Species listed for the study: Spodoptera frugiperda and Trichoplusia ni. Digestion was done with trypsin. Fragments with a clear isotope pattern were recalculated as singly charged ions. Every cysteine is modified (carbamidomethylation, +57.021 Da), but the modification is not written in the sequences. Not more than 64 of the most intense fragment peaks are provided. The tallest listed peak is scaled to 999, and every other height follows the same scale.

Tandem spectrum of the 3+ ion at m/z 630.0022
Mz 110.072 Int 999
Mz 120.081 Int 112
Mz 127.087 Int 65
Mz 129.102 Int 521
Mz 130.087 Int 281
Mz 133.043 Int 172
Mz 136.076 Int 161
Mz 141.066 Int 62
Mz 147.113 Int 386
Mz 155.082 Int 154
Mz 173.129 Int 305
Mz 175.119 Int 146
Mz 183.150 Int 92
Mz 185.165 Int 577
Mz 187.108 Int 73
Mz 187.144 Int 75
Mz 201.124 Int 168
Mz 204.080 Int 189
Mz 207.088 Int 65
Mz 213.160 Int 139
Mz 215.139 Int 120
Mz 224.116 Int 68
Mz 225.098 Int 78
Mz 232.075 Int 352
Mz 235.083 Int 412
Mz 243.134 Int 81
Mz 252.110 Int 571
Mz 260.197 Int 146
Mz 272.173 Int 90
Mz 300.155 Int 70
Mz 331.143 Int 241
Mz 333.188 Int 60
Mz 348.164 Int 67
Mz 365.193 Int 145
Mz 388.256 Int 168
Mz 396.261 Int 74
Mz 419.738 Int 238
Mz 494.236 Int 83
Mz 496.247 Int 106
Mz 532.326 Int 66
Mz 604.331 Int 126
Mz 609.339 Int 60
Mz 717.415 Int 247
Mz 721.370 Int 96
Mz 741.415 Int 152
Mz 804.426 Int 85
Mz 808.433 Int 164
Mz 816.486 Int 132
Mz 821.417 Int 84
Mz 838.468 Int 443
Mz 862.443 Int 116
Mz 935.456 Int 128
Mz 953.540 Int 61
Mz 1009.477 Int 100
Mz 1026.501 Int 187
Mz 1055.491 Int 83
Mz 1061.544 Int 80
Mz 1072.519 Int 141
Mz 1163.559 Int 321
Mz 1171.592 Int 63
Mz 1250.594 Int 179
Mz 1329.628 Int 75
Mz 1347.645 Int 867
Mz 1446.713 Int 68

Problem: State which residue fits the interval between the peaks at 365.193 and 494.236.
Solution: It works out to 129.043, which fits glutamate (E) (residue mass 129.043).

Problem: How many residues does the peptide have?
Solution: 17 residues in total.

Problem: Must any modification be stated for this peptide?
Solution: Yes. What should be reported: deamidation on N13.

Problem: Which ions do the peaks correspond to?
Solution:
* 147.11 = y1
* 260.20 = y2
* 388.26 = y4
* 604.33 = y6
* 717.42 = y7
* 816.49 = y8
* 953.54 = y9
* 252.11 = b2
* 365.19 = b3
* 494.24 = b4
* 721.37 = b6
* 935.46 = b8
* 1072.52 = b9
* 1171.59 = b10
* 129.10 = y1-H2O
* 130.09 = y1-NH3
* 235.08 = b2-NH3
* 348.16 = b3-NH3
* 1055.49 = b9-NH3
* 862.44 = b16-H2O^2
* 224.12 = a2
* 110.07 = immonium H

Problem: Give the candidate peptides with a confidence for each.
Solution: NHLELNVDHVITN(deam)GALK
Assignment confidence: 0.98

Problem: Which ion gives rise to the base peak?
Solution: The identity of the m/z 110.072 peak is immonium H: the immonium ion of histidine.

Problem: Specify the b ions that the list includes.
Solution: b2, b3, b4, b6, b8, b9 and b10.

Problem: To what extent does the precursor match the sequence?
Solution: The computed m/z is 630.0023; the error is therefore -0.1 ppm.

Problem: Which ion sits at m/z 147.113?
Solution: The annotation at m/z 147.113 is y1, which stands for the last residue (K), charge 1+.